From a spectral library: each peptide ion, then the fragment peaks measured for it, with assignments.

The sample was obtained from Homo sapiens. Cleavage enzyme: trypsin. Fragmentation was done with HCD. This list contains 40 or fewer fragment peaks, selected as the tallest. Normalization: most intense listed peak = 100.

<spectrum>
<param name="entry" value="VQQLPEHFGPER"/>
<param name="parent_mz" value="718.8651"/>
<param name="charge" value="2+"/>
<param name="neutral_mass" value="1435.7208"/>
<ms2>
<p mz="117.102" relInt="8"/>
<p mz="175.118" relInt="6" assignment="y1"/>
<p mz="194.080" relInt="4"/>
<p mz="196.144" relInt="3"/>
<p mz="197.128" relInt="4"/>
<p mz="211.107" relInt="14" assignment="b2-NH3"/>
<p mz="214.154" relInt="6" assignment="internal QL-CO"/>
<p mz="228.133" relInt="39" assignment="b2"/>
<p mz="239.113" relInt="4"/>
<p mz="240.097" relInt="4"/>
<p mz="242.148" relInt="5" assignment="internal QL"/>
<p mz="257.122" relInt="6" assignment="internal QQ"/>
<p mz="321.154" relInt="4"/>
<p mz="339.164" relInt="7" assignment="b3-NH3"/>
<p mz="353.181" relInt="4"/>
<p mz="356.191" relInt="39" assignment="b3"/>
<p mz="370.206" relInt="3" assignment="internal QQL"/>
<p mz="371.683" relInt="4" assignment="y6++"/>
<p mz="401.212" relInt="4" assignment="y3"/>
<p mz="441.205" relInt="3" assignment="y4-NH3"/>
<p mz="458.234" relInt="16" assignment="y4"/>
<p mz="469.275" relInt="6" assignment="b4"/>
<p mz="484.731" relInt="10" assignment="y8++"/>
<p mz="541.272" relInt="4" assignment="y9++"/>
<p mz="588.277" relInt="3" assignment="y5-NH3"/>
<p mz="596.296" relInt="3" assignment="y10-H2O++"/>
<p mz="596.791" relInt="7" assignment="y10-NH3++"/>
<p mz="605.302" relInt="16" assignment="y5"/>
<p mz="651.813" relInt="3"/>
<p mz="660.326" relInt="4" assignment="y11-H2O++"/>
<p mz="660.821" relInt="10" assignment="y11-NH3++"/>
<p mz="742.359" relInt="22" assignment="y6"/>
<p mz="794.343" relInt="3"/>
<p mz="871.401" relInt="4" assignment="y7"/>
<p mz="951.429" relInt="4" assignment="y8-NH3"/>
<p mz="968.454" relInt="100" assignment="y8"/>
<p mz="1081.538" relInt="18" assignment="y9"/>
<p mz="1191.593" relInt="3" assignment="y10-H2O"/>
<p mz="1192.573" relInt="9" assignment="y10-NH3"/>
<p mz="1209.595" relInt="12" assignment="y10"/>
</ms2>
</spectrum>
P(correct): 99%